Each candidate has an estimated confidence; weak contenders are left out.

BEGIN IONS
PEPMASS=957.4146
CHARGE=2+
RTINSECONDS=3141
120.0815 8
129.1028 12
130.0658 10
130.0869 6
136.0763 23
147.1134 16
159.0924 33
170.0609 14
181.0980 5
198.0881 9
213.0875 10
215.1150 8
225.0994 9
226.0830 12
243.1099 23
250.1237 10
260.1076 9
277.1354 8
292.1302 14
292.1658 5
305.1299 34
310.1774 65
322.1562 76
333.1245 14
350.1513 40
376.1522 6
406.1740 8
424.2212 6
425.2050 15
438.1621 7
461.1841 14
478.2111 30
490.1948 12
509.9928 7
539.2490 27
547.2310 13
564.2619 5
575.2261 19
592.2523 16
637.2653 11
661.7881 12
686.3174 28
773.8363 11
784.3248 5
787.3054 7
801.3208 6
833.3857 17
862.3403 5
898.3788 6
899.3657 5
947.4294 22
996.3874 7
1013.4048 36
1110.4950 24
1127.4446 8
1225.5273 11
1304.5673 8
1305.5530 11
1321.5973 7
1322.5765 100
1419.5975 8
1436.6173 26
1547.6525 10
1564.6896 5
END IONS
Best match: WYQNPDYNFFNN[+0.9840]YK (0.95); alternatively WYQNPDYNFFN[+0.9840]NYK (0.05)
These differ only in where the modification sits.
PTMs: deamidation on N12 | Chemical formula: C92H112N20O26 | Precursor error: +4.7 ppm | From protein: Beta-galactoside alpha-2,6-sialyltransferase 1 (ST6GAL1, P15907) | Species: Homo sapiens | Measured neutral mass: 1912.815 Da | Residues whose order the peaks leave open: W1-Y2
Interpreted peaks for the leading candidate:
120.0815  immonium F
129.1028  y1-H2O
130.0869  y1-NH3
136.0763  immonium Y
147.1134  y1
159.0924  immonium W
213.0875  PD internal
215.1150  QN-CO internal
243.1099  QN internal
292.1302  YQ internal
292.1658  y2-H2O
310.1774  y2
322.1562  a2
350.1513  b2
376.1522  PDY internal
406.1740  YQN internal
425.2050  y3
461.1841  b3-NH3
478.2111  b3
490.1948  NPDY internal
539.2490  y4
564.2619  a4
575.2261  b4-NH3
592.2523  b4
637.2653  PDYNF internal
661.7881  y10++
686.3174  y5
773.8363  y12-H2O++
787.3054  b6-NH3
833.3857  y6
947.4294  y7
1110.4950  y8
1225.5273  y9
1304.5673  y10-H2O
1305.5530  y10-NH3
1322.5765  y10
1419.5975  y11-NH3
1436.6173  y11
1547.6525  y12-NH3
1564.6896  y12

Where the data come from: Source organism: Homo sapiens. Digest: trypsin. Fragmentation: HCD.